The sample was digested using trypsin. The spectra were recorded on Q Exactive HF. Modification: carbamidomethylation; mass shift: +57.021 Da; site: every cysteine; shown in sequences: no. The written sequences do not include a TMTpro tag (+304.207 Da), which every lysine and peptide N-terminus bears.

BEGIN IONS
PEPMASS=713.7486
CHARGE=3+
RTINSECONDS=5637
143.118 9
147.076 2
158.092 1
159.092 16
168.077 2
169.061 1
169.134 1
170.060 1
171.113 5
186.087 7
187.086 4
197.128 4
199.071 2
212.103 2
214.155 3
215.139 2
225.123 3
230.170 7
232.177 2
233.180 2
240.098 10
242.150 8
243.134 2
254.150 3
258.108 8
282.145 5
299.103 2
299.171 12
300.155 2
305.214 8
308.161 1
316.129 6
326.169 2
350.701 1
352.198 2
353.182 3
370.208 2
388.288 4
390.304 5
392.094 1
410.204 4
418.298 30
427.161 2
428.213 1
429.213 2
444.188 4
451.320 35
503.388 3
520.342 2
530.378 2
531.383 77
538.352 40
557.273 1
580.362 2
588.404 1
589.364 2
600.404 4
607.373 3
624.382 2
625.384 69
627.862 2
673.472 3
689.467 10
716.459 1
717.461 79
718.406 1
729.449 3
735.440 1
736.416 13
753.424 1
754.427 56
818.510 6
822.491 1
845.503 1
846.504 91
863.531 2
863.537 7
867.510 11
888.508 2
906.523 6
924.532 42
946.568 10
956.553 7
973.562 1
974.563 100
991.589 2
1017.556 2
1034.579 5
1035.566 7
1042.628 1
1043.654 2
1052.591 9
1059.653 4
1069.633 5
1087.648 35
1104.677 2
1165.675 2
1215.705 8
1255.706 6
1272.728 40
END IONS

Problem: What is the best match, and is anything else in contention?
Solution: {"LLWEQLQGLESSK": "very high, 99%"}

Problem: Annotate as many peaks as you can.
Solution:
y1 451.320
y2 538.352
y3 625.384
y4 754.427
y5 867.510
y6 924.532
y7 1052.591
y8 1165.675
b1 418.298
b2 531.383
b3 717.461
b4 846.504
b5 974.563
b6 1087.648
b7 1215.705
b8 1272.728
y2-H2O 520.342
y3-H2O 607.373
y4-H2O 736.416
y6-H2O 906.523
y7-H2O 1034.579
y7-NH3 1035.566
b5-H2O 956.553
b6-H2O 1069.633
b8-NH3 1255.706
a1 390.304
a2 503.388
a3 689.467
a4 818.510
a5 946.568
a6 1059.653
internal GL-CO 143.118
internal QG-CO 158.092
internal GL 171.113
internal QG 186.087
internal QL-CO 214.155
internal LE-CO 215.139
internal LE-H2O 225.123
internal EQ-H2O 240.098
internal QL 242.150
internal LE 243.134
internal EQ 258.108
internal GLE-H2O 282.145
internal LQG 299.171
internal GLE 300.155
internal WE 316.129
internal QLQ 370.208
internal QGLE 428.213
internal LWE 429.213
internal WEQ 444.188
internal LWEQ 557.273
Imm-W 159.092
whole tag 305.214

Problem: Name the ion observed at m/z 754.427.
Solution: At m/z 754.427 the ion is y4, which denotes the last 4 residues (ESSK), charge 1+.

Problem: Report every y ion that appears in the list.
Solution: y1, y2, y3, y4, y5, y6, y7 and y8.

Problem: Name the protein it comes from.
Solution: GRIP1-associated protein 1 (Gripap1, Q9JHZ4), residues 201 to 213.